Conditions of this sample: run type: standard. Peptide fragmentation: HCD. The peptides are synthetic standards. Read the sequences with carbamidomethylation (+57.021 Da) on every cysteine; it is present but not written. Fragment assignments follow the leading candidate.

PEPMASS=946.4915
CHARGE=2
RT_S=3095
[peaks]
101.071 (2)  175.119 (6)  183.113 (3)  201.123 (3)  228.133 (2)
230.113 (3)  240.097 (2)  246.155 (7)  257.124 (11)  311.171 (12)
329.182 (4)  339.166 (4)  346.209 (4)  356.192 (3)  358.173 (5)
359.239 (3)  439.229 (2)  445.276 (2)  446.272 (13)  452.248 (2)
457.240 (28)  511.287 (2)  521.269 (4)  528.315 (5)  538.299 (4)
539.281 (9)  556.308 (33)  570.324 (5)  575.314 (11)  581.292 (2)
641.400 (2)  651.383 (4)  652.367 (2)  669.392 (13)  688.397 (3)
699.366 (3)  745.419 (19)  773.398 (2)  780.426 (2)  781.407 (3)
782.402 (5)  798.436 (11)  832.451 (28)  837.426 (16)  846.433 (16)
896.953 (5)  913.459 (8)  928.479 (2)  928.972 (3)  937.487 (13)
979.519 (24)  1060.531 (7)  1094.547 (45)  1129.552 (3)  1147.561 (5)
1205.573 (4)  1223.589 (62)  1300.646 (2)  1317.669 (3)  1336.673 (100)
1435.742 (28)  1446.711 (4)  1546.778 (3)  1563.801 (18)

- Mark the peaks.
  175.119 (y1), 246.155 (y2), 359.239 (y3), 446.272 (y4), 575.314 (y5), 688.397 (y6), 745.419 (y7), 832.451 (y8), 979.519 (y9), 1094.547 (y10), 1223.589 (y11), 1336.673 (y12), 1435.742 (y13), 1563.801 (y14), 782.402 (y14^2), 846.433 (y15^2), 896.953 (y16^2), 201.123 (b2), 329.182 (b3), 457.240 (b4), 556.308 (b5), 669.392 (b6), 798.436 (b7), 913.459 (b8), 1060.531 (b9), 1147.561 (b10), 1317.669 (b12), 1446.711 (b13), 1205.573 (y11-H2O), 1546.778 (y14-NH3), 773.398 (y14-H2O^2), 837.426 (y15-H2O^2), 183.113 (b2-H2O), 311.171 (b3-H2O), 439.229 (b4-H2O), 538.299 (b5-H2O), 539.281 (b5-NH3), 651.383 (b6-H2O), 652.367 (b6-NH3), 780.426 (b7-H2O), 781.407 (b7-NH3), 1129.552 (b10-H2O), 1300.646 (b12-NH3), 528.315 (a5), 641.400 (a6), 937.487 (precursor-H2O^2), 228.133 (internal QV), 230.113 (internal TQ), 257.124 (internal QQ), 356.192 (internal QQV), 358.173 (internal TQQ), 101.071 (immonium Q)

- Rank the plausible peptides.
  VTQQVLEDFSGLESLAR
Assignment confidence: confident

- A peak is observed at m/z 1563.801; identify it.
  The peak at m/z 1563.801 is assigned to y14, which represents the last 14 residues (QVLEDFSGLESLAR), charge 1+.

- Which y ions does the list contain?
  y1, y2, y3, y4, y5, y6, y7, y8, y9, y10, y11, y12, y13, y14, y15 and y16.

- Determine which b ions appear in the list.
  b2, b3, b4, b5, b6, b7, b8, b9, b10, b12 and b13.